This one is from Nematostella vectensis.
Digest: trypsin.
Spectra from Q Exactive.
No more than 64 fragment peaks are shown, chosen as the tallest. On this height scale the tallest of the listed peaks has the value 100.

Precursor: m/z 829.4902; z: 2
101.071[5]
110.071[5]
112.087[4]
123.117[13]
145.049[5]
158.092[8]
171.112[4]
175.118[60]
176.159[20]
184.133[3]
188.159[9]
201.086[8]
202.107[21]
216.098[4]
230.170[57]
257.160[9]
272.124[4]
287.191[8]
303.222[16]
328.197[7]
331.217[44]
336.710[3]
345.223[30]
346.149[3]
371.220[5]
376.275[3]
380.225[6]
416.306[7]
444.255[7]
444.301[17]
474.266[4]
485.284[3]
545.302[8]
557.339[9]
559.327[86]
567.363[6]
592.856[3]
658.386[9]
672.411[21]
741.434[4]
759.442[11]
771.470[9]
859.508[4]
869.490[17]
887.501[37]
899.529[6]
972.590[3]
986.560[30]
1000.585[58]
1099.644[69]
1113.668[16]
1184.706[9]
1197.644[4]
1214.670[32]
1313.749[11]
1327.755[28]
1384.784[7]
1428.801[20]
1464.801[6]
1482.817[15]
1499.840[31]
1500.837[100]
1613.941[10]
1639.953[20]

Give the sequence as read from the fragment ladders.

The neutral mass is 1656.966 Da for the 2+ precursor at m/z 829.4902.

y series (read from the C-terminus; start 19.018, water plus a proton):
y1 175.118: +156.100 = R
y3 345.223: +170.105 = tentatively A + V, or G + L/I, order unknown
y4 474.266: +129.043 = E
y5 545.302: +71.036 = A
y6 658.386: +113.084 = L/I
y7 771.470: +113.084 = L/I
y8 899.529: +128.059 = Q
y9 986.560: +87.031 = S
y10 1099.644: +113.084 = L/I
y11 1214.670: +115.026 = D
y12 1327.755: +113.085 = L/I
Subtracting the last y ion from MH+: 330.22 = T with the terminal +229.16

b ions in order from the N-terminus, measured from a proton (1.007):
b1 331.217: +330.210 = T with the terminal +229.16
b2 444.301: +113.084 = L/I
b3 559.327: +115.026 = D
b4 672.411: +113.084 = L/I
b5 759.442: +87.031 = S
b6 887.501: +128.059 = Q
b7 1000.585: +113.084 = L/I
b8 1113.668: +113.083 = L/I
b9 1184.706: +71.038 = A
b10 1313.749: +129.043 = E
b11 1384.784: +71.035 = A
Remaining mass between the last b ion and MH+ - H2O: 255.18 = tentatively R + V, order unknown

b 1384.784 plus y 175.118 differs from the neutral mass plus two protons by 99.08 = V

[TMT6plex]-TIDISQLLAEAVR is the matched peptide, and its calculated mass is 1656.961 Da. Caveat: nothing in these steps tells L from I.

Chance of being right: 0.99
Fragment ions:
101.071: imm. Q
112.087: imm. R-NH3
158.092: y1-NH3+
171.112: int(AV)
175.118: y1+
201.086: int(AE)
216.098: int(SQ)
230.170: intact tag
257.160: y2-NH3+
272.124: int(AEA)
303.222: a1+
328.197: y3-NH3+
331.217: b1+
345.223: y3+
416.306: a2+
444.301: b2+
474.266: y4+
545.302: y5+
559.327: b3+
658.386: y6+
672.411: b4+
741.434: b5-H2O+
759.442: b5+
771.470: y7+
859.508: a6+
869.490: b6-H2O+
887.501: b6+
899.529: y8+
972.590: a7+
986.560: y9+
1000.585: b7+
1099.644: y10+
1113.668: b8+
1184.706: b9+
1197.644: y11-NH3+
1214.670: y11+
1313.749: b10+
1327.755: y12+
1384.784: b11+